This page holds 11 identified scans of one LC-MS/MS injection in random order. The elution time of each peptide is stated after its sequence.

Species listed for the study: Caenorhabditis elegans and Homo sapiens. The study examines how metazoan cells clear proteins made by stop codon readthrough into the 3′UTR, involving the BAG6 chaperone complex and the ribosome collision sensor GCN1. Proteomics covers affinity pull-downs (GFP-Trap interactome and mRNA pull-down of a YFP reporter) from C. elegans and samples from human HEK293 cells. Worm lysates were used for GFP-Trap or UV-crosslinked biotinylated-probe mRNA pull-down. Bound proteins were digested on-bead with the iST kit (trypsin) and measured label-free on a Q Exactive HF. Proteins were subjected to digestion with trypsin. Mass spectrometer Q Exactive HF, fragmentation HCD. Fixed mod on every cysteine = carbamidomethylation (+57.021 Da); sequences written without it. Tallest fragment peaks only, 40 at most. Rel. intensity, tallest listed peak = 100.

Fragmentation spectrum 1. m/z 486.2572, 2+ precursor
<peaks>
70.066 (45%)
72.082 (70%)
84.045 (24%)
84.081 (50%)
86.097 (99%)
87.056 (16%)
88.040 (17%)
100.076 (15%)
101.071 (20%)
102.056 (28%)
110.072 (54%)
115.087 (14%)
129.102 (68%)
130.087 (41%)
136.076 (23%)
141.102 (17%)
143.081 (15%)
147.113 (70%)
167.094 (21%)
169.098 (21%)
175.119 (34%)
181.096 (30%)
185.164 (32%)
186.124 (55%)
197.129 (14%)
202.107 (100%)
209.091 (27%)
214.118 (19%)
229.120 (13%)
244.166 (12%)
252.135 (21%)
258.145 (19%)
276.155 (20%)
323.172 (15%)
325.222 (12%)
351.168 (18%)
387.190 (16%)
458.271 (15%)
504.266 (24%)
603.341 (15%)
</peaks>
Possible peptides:
* EPAAVVEEK (99%)
Matched peaks:
mz,ion
72.082,imm(V)
147.113,y1
129.102,y1-H2O
84.081,imm(K-NH3)
70.066,imm(P)
130.087,y1-NH3
102.056,a1
209.091,b2-H2O
504.266,y4
84.045,imm(E-H2O)
276.155,y2
258.145,y2-H2O
351.168,b4-H2O
387.190,y3-H2O
603.341,y5
Retention time: 31.9 min

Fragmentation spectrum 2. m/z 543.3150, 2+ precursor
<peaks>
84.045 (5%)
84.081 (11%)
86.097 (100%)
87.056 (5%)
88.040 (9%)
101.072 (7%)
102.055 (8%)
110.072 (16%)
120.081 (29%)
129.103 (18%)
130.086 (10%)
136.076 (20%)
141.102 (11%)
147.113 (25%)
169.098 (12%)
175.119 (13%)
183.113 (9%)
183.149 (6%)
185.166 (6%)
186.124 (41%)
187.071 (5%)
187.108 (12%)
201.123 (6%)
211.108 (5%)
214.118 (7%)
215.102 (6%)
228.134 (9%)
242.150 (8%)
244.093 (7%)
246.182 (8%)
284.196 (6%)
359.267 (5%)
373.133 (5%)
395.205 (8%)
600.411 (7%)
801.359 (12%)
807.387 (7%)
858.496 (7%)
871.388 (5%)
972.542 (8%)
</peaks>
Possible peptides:
* INEELQIVK (99%)
Matched peaks:
mz,ion
86.097,imm(L/I)
147.113,y1
129.103,y1-H2O
84.081,imm(K-NH3)
130.086,y1-NH3
228.134,b2
972.542,y8
102.055,imm(E)
246.182,y2
858.496,y7
600.411,y5
101.072,imm(Q)
84.045,imm(E-H2O)
211.108,b2-NH3
359.267,y3
87.056,imm(N)
Retention time: 80.3 min

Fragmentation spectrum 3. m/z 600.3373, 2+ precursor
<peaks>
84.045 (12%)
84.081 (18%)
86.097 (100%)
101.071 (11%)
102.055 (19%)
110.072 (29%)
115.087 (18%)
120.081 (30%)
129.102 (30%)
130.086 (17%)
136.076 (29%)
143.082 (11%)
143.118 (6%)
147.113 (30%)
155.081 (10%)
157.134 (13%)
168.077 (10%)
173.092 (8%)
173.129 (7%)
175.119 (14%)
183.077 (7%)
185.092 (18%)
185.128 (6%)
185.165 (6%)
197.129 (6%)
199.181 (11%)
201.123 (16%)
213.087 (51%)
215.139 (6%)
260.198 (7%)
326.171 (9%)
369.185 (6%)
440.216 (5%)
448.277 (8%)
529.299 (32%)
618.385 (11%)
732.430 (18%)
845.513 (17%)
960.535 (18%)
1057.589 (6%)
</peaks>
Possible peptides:
* AAPDINGLTSLK (99%)
Matched peaks:
mz,ion
86.097,imm(L/I)
213.087,PD internal
529.299,y10^2
129.102,y1-H2O
147.113,y1
115.087,a2
960.535,y9
732.430,y7
84.081,imm(K-NH3)
185.092,PD-CO internal
845.513,y8
130.086,y1-NH3
201.123,SL internal
143.082,b2
618.385,y6
326.171,PDI internal
448.277,y4
260.198,y2
173.129,SL-CO internal
1057.589,y10
215.139,LT internal
197.129,LT-H2O internal
440.216,PDIN internal
Retention time: 100.1 min

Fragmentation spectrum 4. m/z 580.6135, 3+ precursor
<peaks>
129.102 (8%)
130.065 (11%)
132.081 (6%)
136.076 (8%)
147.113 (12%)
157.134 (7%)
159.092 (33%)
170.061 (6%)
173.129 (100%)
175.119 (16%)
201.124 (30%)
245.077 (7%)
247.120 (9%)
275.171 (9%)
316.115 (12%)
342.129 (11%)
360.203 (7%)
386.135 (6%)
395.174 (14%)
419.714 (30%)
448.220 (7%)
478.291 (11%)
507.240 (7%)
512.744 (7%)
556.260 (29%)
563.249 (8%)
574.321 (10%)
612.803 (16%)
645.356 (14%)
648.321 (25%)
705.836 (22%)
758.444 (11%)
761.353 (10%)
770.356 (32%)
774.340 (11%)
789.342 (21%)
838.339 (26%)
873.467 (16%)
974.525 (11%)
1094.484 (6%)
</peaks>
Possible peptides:
* SLEDAISADTSGDFRR (99%)
Matched peaks:
mz,ion
173.129,a2
770.356,y14^2
419.714,y7^2
201.124,b2
556.260,y10^2
648.321,y12^2
705.836,y13^2
175.119,y1
612.803,y11^2
316.115,EDA internal
478.291,y3
761.353,y14-H2O^2
245.077,ED internal
512.744,y9^2
1094.484,y10-NH3
Retention time: 94.5 min

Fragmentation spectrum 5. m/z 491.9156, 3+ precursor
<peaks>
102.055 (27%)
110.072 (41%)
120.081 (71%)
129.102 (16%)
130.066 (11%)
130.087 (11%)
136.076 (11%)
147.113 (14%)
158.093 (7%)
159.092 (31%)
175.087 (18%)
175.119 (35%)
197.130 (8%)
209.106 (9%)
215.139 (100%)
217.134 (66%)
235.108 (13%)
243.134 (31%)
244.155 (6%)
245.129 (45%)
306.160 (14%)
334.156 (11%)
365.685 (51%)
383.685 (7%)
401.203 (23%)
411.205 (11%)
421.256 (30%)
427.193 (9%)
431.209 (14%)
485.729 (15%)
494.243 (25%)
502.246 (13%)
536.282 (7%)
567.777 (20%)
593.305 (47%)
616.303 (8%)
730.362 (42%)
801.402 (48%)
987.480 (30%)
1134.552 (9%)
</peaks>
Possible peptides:
* LEPFWAHGDFVR (99%)
Matched peaks:
mz,ion
215.139,a2
120.081,imm(F)
217.134,PF-CO internal
365.685,y6^2
801.402,y7
593.305,y5
245.129,PF internal
730.362,y6
110.072,imm(H)
175.119,y1
159.092,imm(W)
243.134,b2
421.256,y3
987.480,y8
102.055,imm(E)
494.243,y8^2
401.203,y7^2
567.777,y9^2
485.729,y8-NH3^2
306.160,FW-CO internal
431.209,PFW internal
502.246,PFWA internal
334.156,FW internal
411.205,y10^3
1134.552,y9
616.303,y10^2
158.093,y1-NH3
536.282,y4
Retention time: 121.0 min

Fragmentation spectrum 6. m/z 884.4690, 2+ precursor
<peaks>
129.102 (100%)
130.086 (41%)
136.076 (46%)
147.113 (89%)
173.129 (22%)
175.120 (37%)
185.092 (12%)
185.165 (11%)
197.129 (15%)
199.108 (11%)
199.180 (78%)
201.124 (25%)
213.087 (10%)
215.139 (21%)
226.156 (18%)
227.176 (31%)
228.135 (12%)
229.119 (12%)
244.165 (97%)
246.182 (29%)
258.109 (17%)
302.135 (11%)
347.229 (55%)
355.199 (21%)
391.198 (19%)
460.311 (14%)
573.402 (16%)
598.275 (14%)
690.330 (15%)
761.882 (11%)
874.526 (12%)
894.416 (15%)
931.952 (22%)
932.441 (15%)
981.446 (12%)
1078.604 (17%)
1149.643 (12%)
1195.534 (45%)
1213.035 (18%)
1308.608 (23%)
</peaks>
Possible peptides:
* KFDNNAGFSVDLITVK (99%)
Matched peaks:
mz,ion
129.102,y1-H2O
147.113,y1
347.229,y3
1195.534,b11
130.086,y1-NH3
246.182,y2
1308.608,b12
391.198,b3
1078.604,y10
573.402,y5
690.330,b6
894.416,b8
598.275,b11^2
460.311,y4
981.446,b9
874.526,y8
1149.643,y11
302.135,SVD internal
761.882,b14^2
Retention time: 126.5 min

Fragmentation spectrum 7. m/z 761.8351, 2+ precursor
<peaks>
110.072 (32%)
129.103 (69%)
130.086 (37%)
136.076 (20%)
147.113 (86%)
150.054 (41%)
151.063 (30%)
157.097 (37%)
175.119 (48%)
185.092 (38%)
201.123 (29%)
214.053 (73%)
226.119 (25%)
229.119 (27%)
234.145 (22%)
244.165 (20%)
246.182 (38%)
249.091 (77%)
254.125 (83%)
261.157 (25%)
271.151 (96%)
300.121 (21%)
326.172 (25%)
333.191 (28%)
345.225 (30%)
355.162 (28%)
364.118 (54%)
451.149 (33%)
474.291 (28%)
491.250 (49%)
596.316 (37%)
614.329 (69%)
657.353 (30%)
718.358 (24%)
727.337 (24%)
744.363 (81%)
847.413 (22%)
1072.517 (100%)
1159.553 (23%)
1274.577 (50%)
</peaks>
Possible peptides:
* TM(+15.99)DSPQEEDVEVK (99%)
Matched peaks:
mz,ion
1072.517,y9
147.113,y1
249.091,b2
129.103,y1-H2O
364.118,b3
1274.577,y11
246.182,y2
185.092,b2-CH4SO
130.086,y1-NH3
451.149,b4
474.291,y4
355.162,PQE internal
718.358,y6
1159.553,y10
847.413,y7
300.121,b3-CH4SO
Retention time: 43.8 min

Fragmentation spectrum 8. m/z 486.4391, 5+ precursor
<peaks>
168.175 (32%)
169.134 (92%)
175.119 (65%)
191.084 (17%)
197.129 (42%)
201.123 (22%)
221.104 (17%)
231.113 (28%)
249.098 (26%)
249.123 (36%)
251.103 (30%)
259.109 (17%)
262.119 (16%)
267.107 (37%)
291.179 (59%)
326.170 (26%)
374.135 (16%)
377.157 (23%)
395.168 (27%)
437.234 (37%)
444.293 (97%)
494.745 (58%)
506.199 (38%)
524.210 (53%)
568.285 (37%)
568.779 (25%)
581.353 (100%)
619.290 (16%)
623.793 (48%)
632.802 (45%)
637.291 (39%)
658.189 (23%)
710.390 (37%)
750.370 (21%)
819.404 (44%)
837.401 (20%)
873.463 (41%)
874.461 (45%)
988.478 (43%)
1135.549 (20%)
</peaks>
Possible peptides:
* EHQELLSMPVEFDYEHGLVR (99%)
Matched peaks:
mz,ion
581.353,y5
444.293,y4
169.134,PV-CO internal
175.119,y1
291.179,y5^2
494.745,y8^2
524.210,b4
623.793,y10-H2O^2
874.461,y7 iso1
632.802,y10^2
819.404,b7-H2O
988.478,y8
197.129,PV internal
873.463,y7
637.291,b5
506.199,b4-H2O
710.390,y6
267.107,b2
437.234,y7^2
568.285,y9^2
395.168,b3
326.170,PVE internal
249.098,b2-H2O
377.157,b3-H2O
201.123,LS internal
750.370,b6
1135.549,y9
837.401,b7
619.290,b5-H2O
Retention time: 140.1 min

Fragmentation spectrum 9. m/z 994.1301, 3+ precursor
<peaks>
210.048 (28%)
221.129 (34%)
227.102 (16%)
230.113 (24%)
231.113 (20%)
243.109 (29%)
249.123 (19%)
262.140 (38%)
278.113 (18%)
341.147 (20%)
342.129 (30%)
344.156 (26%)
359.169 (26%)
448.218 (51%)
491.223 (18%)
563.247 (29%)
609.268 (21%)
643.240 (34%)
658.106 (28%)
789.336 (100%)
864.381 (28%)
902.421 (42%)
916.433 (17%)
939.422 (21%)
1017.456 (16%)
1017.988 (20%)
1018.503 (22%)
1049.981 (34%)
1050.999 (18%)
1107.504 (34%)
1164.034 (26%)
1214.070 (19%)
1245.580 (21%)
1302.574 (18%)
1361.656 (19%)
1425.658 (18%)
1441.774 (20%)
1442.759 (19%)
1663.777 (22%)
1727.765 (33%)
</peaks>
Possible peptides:
* FTQNYLDGSVKPHLM(+15.99)SEDIPEDWDK (99%)
Matched peaks:
mz,ion
789.336,y6
448.218,y3
902.421,y7
262.140,y2
643.240,PEDWD internal
221.129,a2
1107.504,y19^2
1049.981,y18^2
1727.765,y14
342.129,PED internal
243.109,QN internal
563.247,y4
864.381,y14^2
344.156,TQN internal
1164.034,y20^2
359.169,b3-H2O
230.113,TQ internal
939.422,b8
1245.580,y21^2
231.113,b2-H2O
1017.988,y18-CH4SO^2
249.123,b2
278.113,NY internal
491.223,b4
1017.456,y8
227.102,PE internal
Retention time: 119.8 min

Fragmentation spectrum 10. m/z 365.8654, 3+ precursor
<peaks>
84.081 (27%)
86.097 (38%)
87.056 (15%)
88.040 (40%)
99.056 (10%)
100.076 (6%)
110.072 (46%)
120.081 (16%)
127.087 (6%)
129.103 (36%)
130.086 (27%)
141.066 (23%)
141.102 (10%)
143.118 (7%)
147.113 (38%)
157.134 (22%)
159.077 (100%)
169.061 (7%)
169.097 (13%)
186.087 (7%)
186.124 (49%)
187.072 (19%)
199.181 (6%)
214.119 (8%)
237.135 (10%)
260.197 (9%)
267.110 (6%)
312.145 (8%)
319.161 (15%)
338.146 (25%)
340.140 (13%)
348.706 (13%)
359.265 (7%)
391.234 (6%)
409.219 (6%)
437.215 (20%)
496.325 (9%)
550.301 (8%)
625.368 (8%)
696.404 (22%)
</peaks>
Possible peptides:
* DANVAEHVLK (99%)
Matched peaks:
mz,ion
159.077,a2
186.124,NV-CO internal
110.072,imm(H)
88.040,a1
86.097,imm(L/I)
147.113,y1
129.103,y1-H2O
130.086,y1-NH3
84.081,imm(K-NH3)
338.146,AEH internal
696.404,y6
437.215,VAEH internal
187.072,b2
87.056,imm(N)
348.706,y6^2
237.135,HV internal
260.197,y2
496.325,y4
625.368,y5
214.119,NV internal
186.087,AN internal
359.265,y3
169.061,b2-H2O
267.110,EH internal
Retention time: 51.0 min

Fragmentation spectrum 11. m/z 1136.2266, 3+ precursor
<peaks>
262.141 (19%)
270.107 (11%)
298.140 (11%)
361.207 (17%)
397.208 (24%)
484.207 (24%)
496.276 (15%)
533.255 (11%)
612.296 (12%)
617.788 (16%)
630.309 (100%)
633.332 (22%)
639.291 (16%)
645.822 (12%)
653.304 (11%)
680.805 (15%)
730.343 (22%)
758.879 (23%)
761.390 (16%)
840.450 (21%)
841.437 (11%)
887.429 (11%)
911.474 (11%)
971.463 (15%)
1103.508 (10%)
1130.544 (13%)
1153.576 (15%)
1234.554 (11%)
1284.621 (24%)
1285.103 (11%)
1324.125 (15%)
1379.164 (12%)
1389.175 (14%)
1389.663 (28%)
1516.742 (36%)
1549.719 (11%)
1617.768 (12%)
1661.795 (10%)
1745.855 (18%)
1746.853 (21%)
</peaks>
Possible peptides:
* VPEAVHQGTDEAAATAIGATPEHGANAPLPGDVDK (99%)
Matched peaks:
mz,ion
630.309,y6
1516.742,y15
397.208,b4
758.879,y15^2
633.332,b6
730.343,b15-H2O^2
1746.853,y18 iso1
840.450,y8
262.141,y2
1745.855,y18
361.207,y3
617.788,b12^2
761.390,b7
1153.576,y12
1324.125,b28-NH3^2
496.276,b5
1389.175,b29^2
1130.544,prec-NH3^3
612.296,y6-H2O
645.822,y13^2
1617.768,y16
1379.164,y29-NH3^2
653.304,b13^2
270.107,PGD internal
533.255,y5
1234.554,b12
298.140,PEA internal
911.474,y9
1661.795,b17
Retention time: 98.6 min